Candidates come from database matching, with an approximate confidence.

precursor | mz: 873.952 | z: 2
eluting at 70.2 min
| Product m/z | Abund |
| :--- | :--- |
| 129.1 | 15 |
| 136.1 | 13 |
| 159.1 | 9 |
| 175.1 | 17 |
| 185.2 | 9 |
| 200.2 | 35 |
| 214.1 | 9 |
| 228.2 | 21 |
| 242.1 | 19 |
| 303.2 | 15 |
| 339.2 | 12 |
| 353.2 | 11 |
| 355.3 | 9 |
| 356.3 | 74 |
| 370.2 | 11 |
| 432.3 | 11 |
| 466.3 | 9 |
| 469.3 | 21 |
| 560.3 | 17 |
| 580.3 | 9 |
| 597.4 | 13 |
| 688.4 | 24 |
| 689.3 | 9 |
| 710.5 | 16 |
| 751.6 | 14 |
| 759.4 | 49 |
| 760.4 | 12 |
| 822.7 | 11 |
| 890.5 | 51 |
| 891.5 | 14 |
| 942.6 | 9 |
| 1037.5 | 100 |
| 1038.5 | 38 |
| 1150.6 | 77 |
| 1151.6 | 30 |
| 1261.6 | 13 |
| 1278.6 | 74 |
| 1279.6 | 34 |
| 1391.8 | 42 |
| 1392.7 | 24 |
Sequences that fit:
  NLQLQLFMAQQEQR: very strong
Modified residues: none
Elemental formula: C75H123N23O23S
Share of listed intensity explained: 86%
Backbone bonds with an ion: 12 of 13
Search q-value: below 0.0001
Protein's organism: Mus musculus
Stretches of unproven order: N1-L2
Peak identities:
- 1037.5: y8
- 1150.6: y9
- 356.3: b3
- 1278.6: y10
- 890.5: y7
- 759.4: y6
- 1391.8: y11
- 1038.5: y8 iso1
- 200.2: a2
- 1279.6: y10 iso1
- 1151.6: y9 iso1
- 688.4: y5
- 1392.7: y11 iso1
- 228.2: b2
- 469.3: b4
- 175.1: y1
- 560.3: y4
- 710.5: b6
- 303.2: y2
- 891.5: y7 iso1
- 751.6: y12-H2O²⁺
- 597.4: b5
- 1261.6: y10-NH3
- 760.4: y6 iso1
- 339.2: b3-NH3
- 432.3: y3
- 580.3: b5-NH3
- 689.3: y5 iso1

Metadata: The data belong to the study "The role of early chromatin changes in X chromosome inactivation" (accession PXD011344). Taxon: Mus musculus. Sample conditions: strain: TX1072 female embryonic stem cell line or derived clone; material: embryonic stem cell nuclear extract; extract: anti-FLAG immunoprecipitation, on-bead digest. The protease here was trypsin. Instrument: Orbitrap Fusion, HCD. MS2 resolution: low (0.5 m/z tolerance).